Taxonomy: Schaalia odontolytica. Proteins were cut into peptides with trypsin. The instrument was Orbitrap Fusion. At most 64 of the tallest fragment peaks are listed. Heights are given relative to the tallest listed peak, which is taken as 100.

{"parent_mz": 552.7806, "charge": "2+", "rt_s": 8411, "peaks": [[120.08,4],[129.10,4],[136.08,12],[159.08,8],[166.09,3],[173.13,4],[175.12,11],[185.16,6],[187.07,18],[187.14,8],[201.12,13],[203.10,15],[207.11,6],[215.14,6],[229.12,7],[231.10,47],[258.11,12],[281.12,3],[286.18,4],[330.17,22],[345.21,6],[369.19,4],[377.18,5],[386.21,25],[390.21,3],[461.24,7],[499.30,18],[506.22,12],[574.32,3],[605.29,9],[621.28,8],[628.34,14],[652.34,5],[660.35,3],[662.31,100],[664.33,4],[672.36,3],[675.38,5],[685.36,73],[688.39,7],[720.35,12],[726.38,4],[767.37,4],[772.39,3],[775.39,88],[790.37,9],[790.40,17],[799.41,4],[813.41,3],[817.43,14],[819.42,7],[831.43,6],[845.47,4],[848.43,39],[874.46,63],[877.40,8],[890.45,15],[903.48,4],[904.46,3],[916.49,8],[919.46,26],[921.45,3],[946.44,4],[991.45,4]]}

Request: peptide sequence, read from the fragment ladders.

Neutral mass 1103.547 Da (precursor m/z 552.7806, 2+).

y series read C-terminus first; origin at water plus a proton (19.018):
y1 175.12: +156.10 = R
y3 377.18: +202.06 = a mass that would fit A + M, or D + S
y4 506.22: +129.04 = E
y5 605.29: +99.07 = V
y6 662.31: +57.02 = G
y7 775.39: +113.08 = L/I
y8 874.46: +99.07 = V
Spacing between the final y ion and MH+: 230.09 = a mass that would fit E + T, or M + V

Start at 1.007 (a proton) and follow the b series from the N-terminus:
b2 231.10: +230.09 = a mass that would fit E + T, or M + V
b3 330.17: +99.07 = V

Sequence with mass gaps: (230.09 Da)VLGVE(202.06 Da)R. L is written for L/I.

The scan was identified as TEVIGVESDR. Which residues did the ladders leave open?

TE weighs 230.090, for the gap of 230.09.
SD weighs 202.059, for the gap of 202.06.
Whole peptide: calculated 1103.546 Da, measured 1103.547.

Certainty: 99%
Ion assignments: 175.12 -> y1, 377.18 -> y3, 506.22 -> y4, 605.29 -> y5, 662.31 -> y6, 775.39 -> y7, 874.46 -> y8, 231.10 -> b2, 330.17 -> b3, 203.10 -> a2, 201.12 -> internal EV-CO, 229.12 -> internal EV